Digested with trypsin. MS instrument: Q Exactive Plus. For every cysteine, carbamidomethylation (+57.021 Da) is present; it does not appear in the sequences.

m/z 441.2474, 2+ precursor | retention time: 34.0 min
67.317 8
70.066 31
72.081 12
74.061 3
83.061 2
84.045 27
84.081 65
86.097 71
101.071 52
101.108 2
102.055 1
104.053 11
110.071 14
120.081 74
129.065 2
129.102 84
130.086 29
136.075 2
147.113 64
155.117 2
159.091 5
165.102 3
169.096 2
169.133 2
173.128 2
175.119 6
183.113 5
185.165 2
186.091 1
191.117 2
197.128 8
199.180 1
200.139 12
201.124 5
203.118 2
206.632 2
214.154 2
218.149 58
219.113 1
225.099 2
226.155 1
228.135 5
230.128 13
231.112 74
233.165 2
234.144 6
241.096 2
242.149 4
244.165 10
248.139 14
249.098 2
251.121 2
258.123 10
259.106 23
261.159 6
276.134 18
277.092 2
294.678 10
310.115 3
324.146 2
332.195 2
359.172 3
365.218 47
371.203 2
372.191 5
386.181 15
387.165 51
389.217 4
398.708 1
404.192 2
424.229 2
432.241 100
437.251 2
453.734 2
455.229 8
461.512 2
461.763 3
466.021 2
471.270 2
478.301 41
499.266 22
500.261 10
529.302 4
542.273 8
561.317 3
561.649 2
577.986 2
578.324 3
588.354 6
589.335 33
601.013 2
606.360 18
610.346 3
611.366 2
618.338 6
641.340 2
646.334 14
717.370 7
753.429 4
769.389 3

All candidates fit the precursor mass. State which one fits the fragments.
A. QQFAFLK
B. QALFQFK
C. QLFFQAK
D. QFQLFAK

QFQLFAK, listed as D. Matched b and y ions: 4 for A, 2 for B, 5 for C and 8 for D.

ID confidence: 99%
Peak labels:
147.113 → y1
218.149 → y2
365.218 → y3
478.301 → y4
606.360 → y5
753.429 → y6
276.134 → b2
404.192 → b3
129.102 → y1-H2O
130.086 → y1-NH3
200.139 → y2-H2O
201.124 → y2-NH3
589.335 → y5-NH3
258.123 → b2-H2O
259.106 → b2-NH3
386.181 → b3-H2O
387.165 → b3-NH3
499.266 → b4-H2O
646.334 → b5-H2O
717.370 → b6-H2O
101.071 → a1
248.139 → a2
432.241 → p-H2O^2
191.117 → int FA-CO
214.154 → int QL-CO
219.113 → int FA
233.165 → int LF-CO
242.149 → int QL
261.159 → int LF
332.195 → int LFA
389.217 → int FQL
84.045 → immonium Q-NH3
84.081 → immonium K-NH3
86.097 → immonium L/I
101.108 → immonium K
120.081 → immonium F